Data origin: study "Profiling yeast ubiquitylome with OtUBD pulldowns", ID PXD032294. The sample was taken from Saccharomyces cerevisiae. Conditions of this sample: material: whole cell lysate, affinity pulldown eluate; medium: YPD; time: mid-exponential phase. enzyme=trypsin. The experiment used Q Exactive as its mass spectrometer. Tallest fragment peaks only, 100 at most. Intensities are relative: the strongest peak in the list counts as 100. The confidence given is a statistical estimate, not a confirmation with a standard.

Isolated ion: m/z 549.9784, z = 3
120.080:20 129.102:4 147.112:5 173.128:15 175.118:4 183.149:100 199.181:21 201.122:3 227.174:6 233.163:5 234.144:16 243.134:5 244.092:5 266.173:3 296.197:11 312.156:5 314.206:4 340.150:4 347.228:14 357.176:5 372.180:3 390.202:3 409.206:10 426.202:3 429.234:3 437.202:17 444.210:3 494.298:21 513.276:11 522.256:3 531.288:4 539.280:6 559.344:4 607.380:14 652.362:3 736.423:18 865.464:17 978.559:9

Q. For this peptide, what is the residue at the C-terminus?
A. Lysine, K.

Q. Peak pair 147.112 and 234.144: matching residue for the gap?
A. With a residue mass of 87.032, serine (S) matches the gap of 87.032.

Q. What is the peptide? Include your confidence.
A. ILSIDQLEELFLSK 99%

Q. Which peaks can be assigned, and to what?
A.
m/z 120.080: immonium F
m/z 129.102: y1-H2O
m/z 147.112: y1
m/z 173.128: internal-LS-CO
m/z 199.181: a2
m/z 201.122: internal-LS
m/z 227.174: b2
m/z 234.144: y2
m/z 243.134: internal-LE
m/z 244.092: internal-DQ
m/z 296.197: b3-H2O
m/z 314.206: b3
m/z 347.228: y3
m/z 357.176: internal-IDQ
m/z 390.202: internal-ELF
m/z 429.234: internal-LSID
m/z 444.210: internal-SIDQ
m/z 494.298: y4
m/z 607.380: y5
m/z 652.362: b6-H2O
m/z 736.423: y6
m/z 865.464: y7

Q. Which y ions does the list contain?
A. y1, y2, y3, y4, y5, y6 and y7.

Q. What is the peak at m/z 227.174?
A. You are looking at b2 at m/z 227.174, which corresponds to the first 2 residues (IL), charge 1+.

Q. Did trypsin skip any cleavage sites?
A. Zero missed sites.